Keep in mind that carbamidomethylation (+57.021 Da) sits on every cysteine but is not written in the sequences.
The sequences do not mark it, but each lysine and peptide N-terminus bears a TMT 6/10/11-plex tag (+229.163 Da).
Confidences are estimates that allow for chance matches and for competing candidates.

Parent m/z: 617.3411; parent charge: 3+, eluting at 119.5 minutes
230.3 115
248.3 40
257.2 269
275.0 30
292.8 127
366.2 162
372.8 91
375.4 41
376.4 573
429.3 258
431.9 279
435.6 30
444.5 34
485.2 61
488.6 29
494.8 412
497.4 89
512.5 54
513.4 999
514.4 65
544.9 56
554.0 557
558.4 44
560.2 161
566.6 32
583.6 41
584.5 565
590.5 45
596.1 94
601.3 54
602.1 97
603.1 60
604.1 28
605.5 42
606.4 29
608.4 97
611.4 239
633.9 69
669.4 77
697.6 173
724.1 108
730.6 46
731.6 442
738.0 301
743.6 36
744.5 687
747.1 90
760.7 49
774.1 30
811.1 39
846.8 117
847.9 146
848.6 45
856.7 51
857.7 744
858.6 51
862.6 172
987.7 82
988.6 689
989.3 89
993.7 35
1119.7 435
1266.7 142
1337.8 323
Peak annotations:
y1 +K	376.4
y2 +H	513.4
y2++	257.2
y3 +A	584.5
y3++	292.8
y4 +F	731.6
y4++	366.2
y5 +M	862.6
y6 +M	993.7
y6++	497.4
y7++ +L	554.0
y11++	760.7
b2 +TL	444.5
b3 +N	558.4
b5 +AD	744.5
b6 +L	857.7
b6++	429.3
b7 +M	988.6
b7++	494.8
b8 +M	1119.7
b8++	560.2
b9 +F	1266.7
b9++	633.9
b10 +A	1337.8
b10++	669.4
b11++ +H	738.0
y5++ or y9+++	431.9
y2 13C	514.4
b6 13C	858.6
Proposed peptide: TLNADLMMFAHK, 0.99
Precursor mass error: +1.0 ppm; Share of listed intensity explained: 78%; Source protein: Laminin subunit alpha-2 (Lama2, Q60675); Location: 246-257; Organism: Mus musculus; Measured neutral mass: 1849.001 Da

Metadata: The sample was prepared from Mus musculus. Whole hearts lysed in SDS buffer, reduced/alkylated, methanol/chloroform precipitated, Lys-C/trypsin digested, TMT 10-plex labelled, basic reversed-phase fractionated into 24 fractions, LC-MS/MS on Orbitrap Fusion. The sample: strain: Diversity Outbred; material: heart; mixed in run: 10 mice of ages 6, 12 and 18 months, both sexes. Proteolysis: trypsin. The instrument in this experiment was Orbitrap Fusion; ions were fragmented by CID. MS2 resolution: low (0.5 m/z tolerance).